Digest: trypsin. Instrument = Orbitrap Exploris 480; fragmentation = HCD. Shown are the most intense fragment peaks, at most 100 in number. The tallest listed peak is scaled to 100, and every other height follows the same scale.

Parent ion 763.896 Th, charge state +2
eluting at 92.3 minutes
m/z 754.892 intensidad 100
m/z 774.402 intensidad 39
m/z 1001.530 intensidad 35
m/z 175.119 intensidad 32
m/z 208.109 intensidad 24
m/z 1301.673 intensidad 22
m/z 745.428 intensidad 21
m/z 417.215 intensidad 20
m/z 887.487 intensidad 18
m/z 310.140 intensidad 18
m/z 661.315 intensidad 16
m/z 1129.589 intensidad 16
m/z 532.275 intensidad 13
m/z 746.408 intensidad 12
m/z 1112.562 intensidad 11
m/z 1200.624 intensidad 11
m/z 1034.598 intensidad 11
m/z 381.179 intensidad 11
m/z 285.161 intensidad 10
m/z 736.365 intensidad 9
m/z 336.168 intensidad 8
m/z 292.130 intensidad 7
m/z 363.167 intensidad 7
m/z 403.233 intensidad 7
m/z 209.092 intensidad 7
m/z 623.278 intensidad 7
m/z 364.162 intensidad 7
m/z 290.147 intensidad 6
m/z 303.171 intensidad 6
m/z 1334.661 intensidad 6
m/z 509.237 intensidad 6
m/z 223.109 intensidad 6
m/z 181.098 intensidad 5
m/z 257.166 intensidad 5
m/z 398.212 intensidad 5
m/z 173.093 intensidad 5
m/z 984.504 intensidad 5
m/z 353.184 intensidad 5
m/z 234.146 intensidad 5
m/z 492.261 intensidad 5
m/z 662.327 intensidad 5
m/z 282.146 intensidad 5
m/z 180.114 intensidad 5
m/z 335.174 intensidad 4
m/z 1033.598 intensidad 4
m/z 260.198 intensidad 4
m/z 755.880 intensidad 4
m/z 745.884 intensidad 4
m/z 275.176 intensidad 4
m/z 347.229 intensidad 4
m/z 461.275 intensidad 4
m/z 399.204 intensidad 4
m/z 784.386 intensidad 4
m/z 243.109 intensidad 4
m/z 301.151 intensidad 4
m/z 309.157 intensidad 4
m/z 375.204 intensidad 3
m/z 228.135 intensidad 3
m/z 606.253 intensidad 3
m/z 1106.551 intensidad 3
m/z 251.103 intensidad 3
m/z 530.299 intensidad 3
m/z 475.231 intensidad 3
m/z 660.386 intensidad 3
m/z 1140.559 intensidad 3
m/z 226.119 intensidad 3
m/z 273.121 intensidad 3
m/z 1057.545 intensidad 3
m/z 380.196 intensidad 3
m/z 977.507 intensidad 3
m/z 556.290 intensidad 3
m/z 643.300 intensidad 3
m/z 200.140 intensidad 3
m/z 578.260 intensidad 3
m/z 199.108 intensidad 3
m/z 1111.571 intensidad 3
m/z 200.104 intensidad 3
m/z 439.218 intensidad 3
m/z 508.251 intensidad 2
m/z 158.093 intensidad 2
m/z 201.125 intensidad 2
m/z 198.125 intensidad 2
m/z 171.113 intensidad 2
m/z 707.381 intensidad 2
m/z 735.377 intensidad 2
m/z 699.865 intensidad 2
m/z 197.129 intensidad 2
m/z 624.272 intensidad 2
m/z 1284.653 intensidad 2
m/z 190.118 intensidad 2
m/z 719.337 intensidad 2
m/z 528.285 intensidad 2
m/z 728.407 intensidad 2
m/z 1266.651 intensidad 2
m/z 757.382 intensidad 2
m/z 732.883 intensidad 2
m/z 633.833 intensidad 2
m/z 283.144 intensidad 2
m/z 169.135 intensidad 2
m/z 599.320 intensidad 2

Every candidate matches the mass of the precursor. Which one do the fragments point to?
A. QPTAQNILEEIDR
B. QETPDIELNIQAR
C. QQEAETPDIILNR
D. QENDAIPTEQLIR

A. b and y ions matched in the spectrum: 13 for A, 2 for B, 2 for C and 2 for D.

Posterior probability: 0.99
Annotation:
y(1)-NH3: 158.093
int PT-CO: 171.113
int TA: 173.093
y(1): 175.119
int PT-H2O: 181.098
a(2): 198.125
int PT: 199.108
int AQ: 200.104
int NI-CO: 200.140
b(2)-H2O: 208.109
b(2)-NH3: 209.092
b(2): 226.119
int NI: 228.135
int QN: 243.109
y(2)-NH3: 273.121
y(2): 290.147
int TAQ: 301.151
b(3)-H2O: 309.157
b(3)-NH3: 310.140
b(4)-H2O: 380.196
b(4)-NH3: 381.179
y(3): 403.233
y(8)-H2O++: 492.261
b(5)-H2O: 508.251
b(5)-NH3: 509.237
y(4): 532.275
y(9)-H2O++: 556.290
b(6)-NH3: 623.278
y(5): 661.315
y(12)++: 699.865
b(7)-H2O: 735.377
b(7)-NH3: 736.365
precursor-H2O++: 754.892
y(6)-NH3: 757.382
y(6): 774.402
y(7): 887.487
b(9)-H2O: 977.507
y(8)-NH3: 984.504
y(8): 1001.530
b(10)-H2O: 1106.551
y(9)-H2O: 1111.571
y(9)-NH3: 1112.562
y(9): 1129.589
y(10): 1200.624
y(11)-NH3: 1284.653
y(11): 1301.673
b(12)-H2O: 1334.661